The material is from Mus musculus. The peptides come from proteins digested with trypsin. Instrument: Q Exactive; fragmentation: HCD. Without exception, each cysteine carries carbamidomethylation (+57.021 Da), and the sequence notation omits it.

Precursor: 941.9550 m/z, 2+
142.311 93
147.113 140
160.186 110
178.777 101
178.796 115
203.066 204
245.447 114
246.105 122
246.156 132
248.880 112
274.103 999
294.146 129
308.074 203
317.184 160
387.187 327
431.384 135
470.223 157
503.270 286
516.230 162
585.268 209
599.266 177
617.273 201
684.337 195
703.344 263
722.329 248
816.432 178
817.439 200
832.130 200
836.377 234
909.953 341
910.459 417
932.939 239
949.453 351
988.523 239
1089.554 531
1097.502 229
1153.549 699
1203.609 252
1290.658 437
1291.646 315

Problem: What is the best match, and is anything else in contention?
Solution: SDALETLGFLNHYQM[Oxidation]K
Probability: 0.99

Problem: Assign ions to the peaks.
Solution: b3+ (274.103), y9+ (1153.549), y9-CH4SO+ (1089.554), p-CH4SO++ isotope (910.459), y7+ (949.453), p-CH4SO++ (909.953), b4+ (387.187), y5+ (722.329), p-H2O++ (932.939), y6+ (836.377), y4+ (585.268), b2+ (203.066), b6+ (617.273), y11++ (684.337), b6-H2O+ (599.266), b5+ (516.230), y1+ (147.113), y2+ (294.146), a3+ (246.105)
Likely interfering peptide: AVCM[Oxidation]LSNTTAIAEAWAR (2+, m/z 940.96): y2+ (246.156), y4+ (503.270), y7+ (816.432), y9+ (988.523), y11+ (1203.609)